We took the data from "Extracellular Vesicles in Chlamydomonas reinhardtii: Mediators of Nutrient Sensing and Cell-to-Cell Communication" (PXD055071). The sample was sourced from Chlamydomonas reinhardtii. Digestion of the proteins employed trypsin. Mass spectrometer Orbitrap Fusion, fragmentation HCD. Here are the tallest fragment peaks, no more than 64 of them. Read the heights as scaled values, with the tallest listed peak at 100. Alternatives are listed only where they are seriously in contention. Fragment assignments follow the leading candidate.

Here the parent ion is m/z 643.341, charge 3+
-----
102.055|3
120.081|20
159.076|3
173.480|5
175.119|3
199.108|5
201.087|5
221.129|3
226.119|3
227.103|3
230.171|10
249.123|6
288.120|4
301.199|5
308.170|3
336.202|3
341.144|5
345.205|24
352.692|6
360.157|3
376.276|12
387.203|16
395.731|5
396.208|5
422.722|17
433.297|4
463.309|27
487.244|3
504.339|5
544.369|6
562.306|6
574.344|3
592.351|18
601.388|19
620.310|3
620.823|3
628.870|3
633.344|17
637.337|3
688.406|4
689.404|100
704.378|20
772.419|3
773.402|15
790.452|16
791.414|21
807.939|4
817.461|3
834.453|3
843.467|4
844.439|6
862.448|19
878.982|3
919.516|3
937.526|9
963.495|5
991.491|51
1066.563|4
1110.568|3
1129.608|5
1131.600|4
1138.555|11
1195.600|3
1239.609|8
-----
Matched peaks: 376.276: y1, 463.309: y2, 592.351: y3, 689.404: y4, 345.205: y4(2+), 790.452: y5, 395.731: y5(2+), 937.526: y6, 1066.563: y7, 562.306: b4, 633.344: b5, 704.378: b6, 791.414: b7, 862.448: b8, 991.491: b9, 1138.555: b10, 1239.609: b11, 574.344: y3-H2O, 336.202: y4-H2O(2+), 919.516: y6-H2O, 773.402: b7-H2O, 844.439: b8-H2O, 834.453: a8, 963.495: a9, 1110.568: a10, 637.337: precursor-H2O(3+), 159.076: int SA, 199.108: int TP, 201.087: int AE, 221.129: int FT-CO, 227.103: int PE, 249.123: int FT, 288.120: int SAE, 102.055: E immonium, 120.081: F immonium, 230.171: cleaved tag
Best hit: (+229.16)-TGSSAASAEFTPESK(+229.16) 99%
Chemical formula: C77[13C]8H136N18[15N]2O30
Monoisotopic mass: 1926.9940 Da
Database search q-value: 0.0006
Protein match: Uncharacterized protein (CHLRE_05g241900v5, A0A2K3DSJ4)
Protein positions: 24-38
Observed mass: 1927.001 Da
Order not shown by the fragments: T1-S4